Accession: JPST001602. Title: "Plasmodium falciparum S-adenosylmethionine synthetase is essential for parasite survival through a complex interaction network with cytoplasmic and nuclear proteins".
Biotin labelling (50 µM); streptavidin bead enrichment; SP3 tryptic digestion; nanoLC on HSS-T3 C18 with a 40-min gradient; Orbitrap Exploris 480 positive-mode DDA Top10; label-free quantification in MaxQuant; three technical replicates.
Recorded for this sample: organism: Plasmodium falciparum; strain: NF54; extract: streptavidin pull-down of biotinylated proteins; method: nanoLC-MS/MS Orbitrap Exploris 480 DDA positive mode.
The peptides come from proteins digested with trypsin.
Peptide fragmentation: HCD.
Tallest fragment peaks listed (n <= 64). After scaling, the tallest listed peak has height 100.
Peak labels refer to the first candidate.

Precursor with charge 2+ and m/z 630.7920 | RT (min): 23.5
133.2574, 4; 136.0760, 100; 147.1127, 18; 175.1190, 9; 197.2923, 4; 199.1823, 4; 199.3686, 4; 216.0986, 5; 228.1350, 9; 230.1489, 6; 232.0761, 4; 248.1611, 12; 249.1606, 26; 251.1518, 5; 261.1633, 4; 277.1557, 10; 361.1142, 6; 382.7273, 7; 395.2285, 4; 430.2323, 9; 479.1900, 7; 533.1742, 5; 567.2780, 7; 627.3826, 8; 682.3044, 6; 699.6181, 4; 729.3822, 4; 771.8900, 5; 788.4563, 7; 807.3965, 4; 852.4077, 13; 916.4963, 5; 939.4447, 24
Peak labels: y1 147.1127 | y3 395.2285 | y5 567.2780 | y6 682.3044 | y8 852.4077 | y9 939.4447 | y2-17 277.1557 | immonium Y 136.0760
Hits:
1) TGYSGIDGDTFK [secure]
Modified residues: none
Precursor mass error: +1.9 ppm
Explained intensity: 52%
Backbone bonds with an ion: 6 of 11
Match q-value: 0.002
Termini: one end was not made by the enzyme